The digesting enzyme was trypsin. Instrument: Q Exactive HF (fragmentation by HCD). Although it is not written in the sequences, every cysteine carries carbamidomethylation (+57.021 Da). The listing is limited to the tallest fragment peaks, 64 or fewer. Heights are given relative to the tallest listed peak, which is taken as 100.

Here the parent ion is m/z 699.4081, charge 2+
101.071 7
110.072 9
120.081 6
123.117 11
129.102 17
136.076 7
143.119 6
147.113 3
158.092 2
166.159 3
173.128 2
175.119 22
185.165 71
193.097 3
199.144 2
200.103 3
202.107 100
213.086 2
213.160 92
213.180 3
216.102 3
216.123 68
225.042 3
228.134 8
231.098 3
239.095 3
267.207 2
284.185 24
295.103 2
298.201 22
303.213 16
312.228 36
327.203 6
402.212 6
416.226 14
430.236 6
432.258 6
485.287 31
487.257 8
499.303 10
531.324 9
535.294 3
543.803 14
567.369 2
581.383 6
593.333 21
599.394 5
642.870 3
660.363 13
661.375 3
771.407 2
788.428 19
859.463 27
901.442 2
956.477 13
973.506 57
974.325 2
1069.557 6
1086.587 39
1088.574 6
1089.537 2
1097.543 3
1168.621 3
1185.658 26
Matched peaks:
ion	m/z
y1+	175.119
y2+	303.213
y3+	432.258
y4+	531.324
y5+	660.363
y6+	788.428
y7+	859.463
y7++	430.236
y8+	973.506
y8++	487.257
y9+	1086.587
y9++	543.803
y10+	1185.658
y10++	593.333
y11++	642.870
b2+	213.160
b3+	312.228
y1-NH3+	158.092
y8-NH3+	956.477
y9-NH3+	1069.557
a2+	185.165
int. VV	199.144
int. AQ	200.103
int. LN	228.134
int. VLN	327.203
Imm-Q	101.071
Assignment: LVVLNAQEVEKR (confidence 99%)
Formula: C61H108N18O19
Calculated mass: 1396.8038 Da
Precursor error: -1.5 ppm
Matched intensity: 57%
Neutral mass: 1396.802 Da
Residues the ladder does not order: none